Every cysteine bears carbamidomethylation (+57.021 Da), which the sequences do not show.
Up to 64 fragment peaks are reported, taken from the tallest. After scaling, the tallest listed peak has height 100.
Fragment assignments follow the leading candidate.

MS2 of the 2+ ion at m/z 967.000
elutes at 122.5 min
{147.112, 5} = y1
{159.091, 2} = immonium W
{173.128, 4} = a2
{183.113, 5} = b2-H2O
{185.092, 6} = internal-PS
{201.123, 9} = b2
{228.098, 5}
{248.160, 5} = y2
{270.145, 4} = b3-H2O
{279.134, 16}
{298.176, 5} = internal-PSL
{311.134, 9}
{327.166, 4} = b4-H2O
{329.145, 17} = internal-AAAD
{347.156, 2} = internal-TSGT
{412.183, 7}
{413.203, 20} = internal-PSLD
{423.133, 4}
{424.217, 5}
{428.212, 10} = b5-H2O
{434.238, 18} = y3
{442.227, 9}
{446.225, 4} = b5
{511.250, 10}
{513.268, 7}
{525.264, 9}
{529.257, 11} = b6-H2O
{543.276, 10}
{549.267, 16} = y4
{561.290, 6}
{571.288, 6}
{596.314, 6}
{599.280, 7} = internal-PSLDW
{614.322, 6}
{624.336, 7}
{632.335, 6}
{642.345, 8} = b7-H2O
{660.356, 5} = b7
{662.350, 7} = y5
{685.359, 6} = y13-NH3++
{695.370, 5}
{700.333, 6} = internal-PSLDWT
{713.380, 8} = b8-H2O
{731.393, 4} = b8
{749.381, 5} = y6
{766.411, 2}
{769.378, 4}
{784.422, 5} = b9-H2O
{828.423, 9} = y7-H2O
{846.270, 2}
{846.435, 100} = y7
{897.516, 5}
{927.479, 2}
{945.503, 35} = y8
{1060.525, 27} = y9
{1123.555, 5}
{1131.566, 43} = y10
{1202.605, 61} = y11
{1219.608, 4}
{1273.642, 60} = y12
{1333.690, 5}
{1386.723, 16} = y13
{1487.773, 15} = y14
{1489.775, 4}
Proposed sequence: VTSGTTLAAADVPSLDWTK
Assignment confidence: 0.99
Theoretical neutral mass: 1931.9840 Da; From protein: Cell wall surface anchor family protein (Bd1712, Q6MMC4); Precursor neutral mass: 1931.985 Da; Order taken from the database: V1-T2, S3-T5

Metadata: Recorded for this sample: organism: Bdellovibrio bacteriovorus; material: cells; extract: whole cell extract; method: Q Exactive, HCD, 120 min gradient. Digested with trypsin. Fragmentation technique: HCD.